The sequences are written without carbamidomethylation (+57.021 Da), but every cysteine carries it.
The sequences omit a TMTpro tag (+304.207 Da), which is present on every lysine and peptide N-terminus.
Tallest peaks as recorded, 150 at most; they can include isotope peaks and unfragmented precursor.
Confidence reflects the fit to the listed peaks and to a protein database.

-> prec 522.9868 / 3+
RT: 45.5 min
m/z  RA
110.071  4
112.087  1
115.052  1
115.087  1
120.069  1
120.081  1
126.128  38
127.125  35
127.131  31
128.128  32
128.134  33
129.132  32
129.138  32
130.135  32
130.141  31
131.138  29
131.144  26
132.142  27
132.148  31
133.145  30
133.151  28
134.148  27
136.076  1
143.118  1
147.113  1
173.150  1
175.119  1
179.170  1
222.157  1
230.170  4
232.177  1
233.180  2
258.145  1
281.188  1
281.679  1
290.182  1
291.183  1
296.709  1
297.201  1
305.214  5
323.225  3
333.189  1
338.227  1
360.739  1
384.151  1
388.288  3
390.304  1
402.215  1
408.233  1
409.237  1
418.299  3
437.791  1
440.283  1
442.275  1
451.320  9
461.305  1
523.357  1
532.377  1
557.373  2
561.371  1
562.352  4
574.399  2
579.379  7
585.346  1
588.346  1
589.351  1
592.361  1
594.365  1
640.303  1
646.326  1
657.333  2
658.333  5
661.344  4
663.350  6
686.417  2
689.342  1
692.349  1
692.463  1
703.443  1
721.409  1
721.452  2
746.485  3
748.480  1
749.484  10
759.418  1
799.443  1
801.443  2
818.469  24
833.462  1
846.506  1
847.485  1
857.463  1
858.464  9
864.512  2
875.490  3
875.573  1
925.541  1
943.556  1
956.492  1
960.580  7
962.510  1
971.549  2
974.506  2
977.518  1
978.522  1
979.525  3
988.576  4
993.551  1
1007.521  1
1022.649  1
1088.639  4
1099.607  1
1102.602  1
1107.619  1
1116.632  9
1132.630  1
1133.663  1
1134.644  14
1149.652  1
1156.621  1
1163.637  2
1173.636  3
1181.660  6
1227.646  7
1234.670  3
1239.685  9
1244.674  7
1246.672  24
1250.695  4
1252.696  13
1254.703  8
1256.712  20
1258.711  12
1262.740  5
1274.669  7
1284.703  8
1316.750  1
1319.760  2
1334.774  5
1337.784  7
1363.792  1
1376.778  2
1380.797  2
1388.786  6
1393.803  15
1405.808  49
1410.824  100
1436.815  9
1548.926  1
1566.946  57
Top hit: LREDGIQK
Match confidence: very strong
Mods: only the fixed ones | Molecular formula: C56[13C]14H121N15[15N]4O20 | Bonds covered: 7 of 7 | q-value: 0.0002 | Protein: AH receptor-interacting protein (Aip, Q5FWY5) | Residues: 8-15 | Taxon: Rattus norvegicus | Order not shown by the fragments: none
Peak labels:
y1: 451.320
y2: 579.379
y3: 692.463
y4: 749.484
y5: 864.512
y6: 993.551
y7: 1149.652
b1: 418.299
b2: 574.399
b3: 703.443
b4: 818.469
b5: 875.490
b6: 988.576
b7: 1116.632
y2-18: 561.371
y2-17: 562.352
y2-17^2: 281.679
y5-18: 846.506
y5-17: 847.485
y7-17: 1132.630
b2-17: 557.373
b3-17: 686.417
b4-17: 801.443
b5-17: 858.464
b6-17: 971.549
b7-17: 1099.607
a1: 390.304
a6: 960.580
a7: 1088.639
precursor: 1566.946
R-17 immonium: 112.087
tag ion: 305.214
reporter ion: 126.128
reporter ion: 127.125
reporter ion: 127.131
reporter ion: 128.128
reporter ion: 128.134
reporter ion: 129.132
reporter ion: 129.138
reporter ion: 130.135
reporter ion: 130.141
reporter ion: 131.138
reporter ion: 131.144
reporter ion: 132.142
reporter ion: 132.148
reporter ion: 133.145
reporter ion: 133.151
reporter ion: 134.148

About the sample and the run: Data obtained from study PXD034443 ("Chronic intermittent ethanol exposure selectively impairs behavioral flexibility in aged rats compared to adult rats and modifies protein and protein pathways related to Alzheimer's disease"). Sample species: Rattus norvegicus. Conditions of this sample: material: hippocampus; time: young adult (8 weeks old at start); tmt mix: ethanol gavage and water gavage rats; fraction: 3. The digest was prepared with trypsin. Acquired on Q Exactive HF.